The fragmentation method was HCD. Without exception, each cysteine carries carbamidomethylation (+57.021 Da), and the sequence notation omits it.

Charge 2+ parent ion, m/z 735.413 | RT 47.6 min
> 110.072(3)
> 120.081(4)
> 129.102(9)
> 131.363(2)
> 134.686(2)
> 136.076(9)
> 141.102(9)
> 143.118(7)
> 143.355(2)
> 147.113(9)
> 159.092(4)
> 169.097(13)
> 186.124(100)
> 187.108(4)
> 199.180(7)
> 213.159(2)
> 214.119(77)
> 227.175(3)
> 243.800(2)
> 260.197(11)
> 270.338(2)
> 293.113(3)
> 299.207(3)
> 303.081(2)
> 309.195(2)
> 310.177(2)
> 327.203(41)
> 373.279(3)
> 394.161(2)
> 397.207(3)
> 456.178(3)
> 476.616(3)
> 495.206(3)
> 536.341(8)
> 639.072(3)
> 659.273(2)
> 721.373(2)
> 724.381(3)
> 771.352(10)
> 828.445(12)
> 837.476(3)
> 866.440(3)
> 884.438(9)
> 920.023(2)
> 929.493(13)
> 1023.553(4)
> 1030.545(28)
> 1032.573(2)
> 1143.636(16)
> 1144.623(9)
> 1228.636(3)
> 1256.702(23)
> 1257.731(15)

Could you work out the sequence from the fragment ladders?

With a charge of 2+, the precursor at m/z 735.413 amounts to 1468.811 Da as a neutral molecule.

Here is the y series, read from the C-terminus and starting from water plus a proton (19.018):
y1 147.113: +128.095 = K
y2 260.197: +113.084 = L/I
y3 373.279: +113.082 = L/I
y4 536.341: +163.062 = Y
y6 828.445: +292.104 = tentatively E + Y, order unknown
y7 929.493: +101.048 = T
y8 1030.545: +101.052 = T
y9 1143.636: +113.091 = L/I
y10 1256.702: +113.066 = L/I
What is left from the last y ion to MH+: 213.12 = tentatively G + R, or N + V, order unknown

With a proton (1.007) as the starting point, the b ladder from the N-terminus reads:
b2 214.119: +213.112 = tentatively G + R, or N + V, order unknown
b3 327.203: +113.084 = L/I

Combined: [gap 213.112]LLTT[gap 292.104]YLLK. These steps give only the mass of each gap. L stands for leucine or isoleucine, which have the same mass.

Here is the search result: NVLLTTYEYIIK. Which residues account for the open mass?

NV accounts for the 213.112 gap (calc. 213.111).
YE accounts for the 292.104 gap (calc. 292.106).
Calculated mass 1468.818 Da; observed 1468.811 Da.

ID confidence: 0.99
Identified fragments: 147.113 y1; 260.197 y2; 373.279 y3; 536.341 y4; 828.445 y6; 929.493 y7; 1030.545 y8; 1143.636 y9; 1256.702 y10; 214.119 b2; 327.203 b3; 129.102 y1-H2O; 309.195 b3-H2O; 310.177 b3-NH3; 186.124 a2; 299.207 a3; 199.180 int(LL-CO); 213.159 int(VL); 227.175 int(LL); 293.113 int(YE); 394.161 int(TYE); 456.178 int(YEY); 495.206 int(TTYE); 136.076 Y immonium